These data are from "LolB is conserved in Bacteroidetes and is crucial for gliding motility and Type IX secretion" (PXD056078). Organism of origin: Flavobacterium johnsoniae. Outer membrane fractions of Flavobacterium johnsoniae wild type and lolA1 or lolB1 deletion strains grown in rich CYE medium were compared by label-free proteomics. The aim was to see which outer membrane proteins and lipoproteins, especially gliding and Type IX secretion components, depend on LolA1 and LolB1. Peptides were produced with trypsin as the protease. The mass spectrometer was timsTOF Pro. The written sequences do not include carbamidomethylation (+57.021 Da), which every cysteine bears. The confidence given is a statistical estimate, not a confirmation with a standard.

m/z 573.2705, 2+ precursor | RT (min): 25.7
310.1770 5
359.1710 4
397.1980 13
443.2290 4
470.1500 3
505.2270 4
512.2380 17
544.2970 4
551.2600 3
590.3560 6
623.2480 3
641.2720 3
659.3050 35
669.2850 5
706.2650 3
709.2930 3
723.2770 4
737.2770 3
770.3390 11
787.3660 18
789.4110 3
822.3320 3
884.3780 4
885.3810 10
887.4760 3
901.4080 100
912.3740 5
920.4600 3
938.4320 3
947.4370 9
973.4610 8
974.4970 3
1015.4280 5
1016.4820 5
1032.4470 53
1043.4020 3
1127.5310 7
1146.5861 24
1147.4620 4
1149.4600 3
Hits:
  IMNQFDSYK, confident, 99%
Mods: none; Calculated monoisotopic mass: 1144.5223 Da; Matched intensity: 61%; Backbone bonds with an ion: 6 of 8; From protein: 4-hydroxy-tetrahydrodipicolinate reductase (dapB, A0A1M5KRT2); Measured neutral mass: 1144.526 Da
Fragment matches: 310.1770 y2; 512.2380 y4; 659.3050 y5; 770.3390 y6-NH3; 787.3660 y6; 884.3780 y7-NH3; 901.4080 y7; 1015.4280 y8-NH3; 1032.4470 y8